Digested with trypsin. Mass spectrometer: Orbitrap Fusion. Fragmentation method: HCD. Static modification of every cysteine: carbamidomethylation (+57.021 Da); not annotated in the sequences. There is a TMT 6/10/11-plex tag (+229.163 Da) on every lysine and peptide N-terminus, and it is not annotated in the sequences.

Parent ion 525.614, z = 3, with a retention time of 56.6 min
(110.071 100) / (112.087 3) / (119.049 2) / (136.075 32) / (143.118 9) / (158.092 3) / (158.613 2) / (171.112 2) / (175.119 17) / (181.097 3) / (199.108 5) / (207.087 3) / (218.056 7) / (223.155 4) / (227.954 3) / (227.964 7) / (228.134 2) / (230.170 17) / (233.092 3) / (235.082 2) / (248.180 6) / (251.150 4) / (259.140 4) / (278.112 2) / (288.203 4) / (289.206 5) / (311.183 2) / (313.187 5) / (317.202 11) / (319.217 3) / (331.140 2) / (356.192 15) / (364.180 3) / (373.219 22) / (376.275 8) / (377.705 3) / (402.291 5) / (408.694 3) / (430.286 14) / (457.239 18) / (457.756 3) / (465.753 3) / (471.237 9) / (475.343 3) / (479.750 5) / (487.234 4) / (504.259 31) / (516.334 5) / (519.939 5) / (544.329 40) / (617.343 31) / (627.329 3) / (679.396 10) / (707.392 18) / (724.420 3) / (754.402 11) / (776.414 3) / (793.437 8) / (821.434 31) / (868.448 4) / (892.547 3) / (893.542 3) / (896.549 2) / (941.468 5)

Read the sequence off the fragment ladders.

Precursor at m/z 525.614 and 3+, hence neutral mass 1573.820 Da.

y ladder, starting at 19.018 for water plus a proton, read from the C-terminus:
y1 175.119: +156.101 = R
y3 373.219: +198.100 = a mass that would fit P + T
y4 504.259: +131.040 = M
y5 617.343: +113.084 = L/I
y6 754.402: +137.059 = H
y7 868.448: +114.046 = N
Remainder from the last y ion to MH+: 706.38 = a gap, left open

With a proton (1.007) as the starting point, the b ladder from the N-terminus reads:
b1 317.202: +316.195 = S with the terminal +229.16
b2 430.286: +113.084 = L/I
b3 544.329: +114.043 = N
b4 707.392: +163.063 = Y
b5 821.434: +114.042 = N

What the steps support is SLNYNHLM<198.100>R; they leave the rest open. Read L as L or I.

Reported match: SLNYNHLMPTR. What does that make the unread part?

198.100 Da is PT, whose residues add up to 198.100.
The whole peptide comes to 1573.824 Da, against 1573.820 measured.

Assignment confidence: secure
Peak identities: imm. H at 110.071; imm. R-17 at 112.087; imm. Y at 136.075; y1-17 at 158.092; int(PT-28) at 171.112; y1 at 175.119; int(PT-18) at 181.097; int(PT) at 199.108; int(HL-28) at 223.155; int(LN) at 228.134; cleaved tag at 230.170; int(HL) at 251.150; y2-17 at 259.140; int(NY) at 278.112; a1 at 289.206; b1 at 317.202; y3-17 at 356.192; y3 at 373.219; y6^2+ at 377.705; a2 at 402.291; b2 at 430.286; b6-17^2+ at 471.237; b6^2+ at 479.750; y4-17 at 487.234; y4 at 504.259; a3 at 516.334; prec-17^3+ at 519.939; b3 at 544.329; y5 at 617.343; a4 at 679.396; b4 at 707.392; y6 at 754.402; a5 at 793.437; b5 at 821.434; y7 at 868.448; b6-17 at 941.468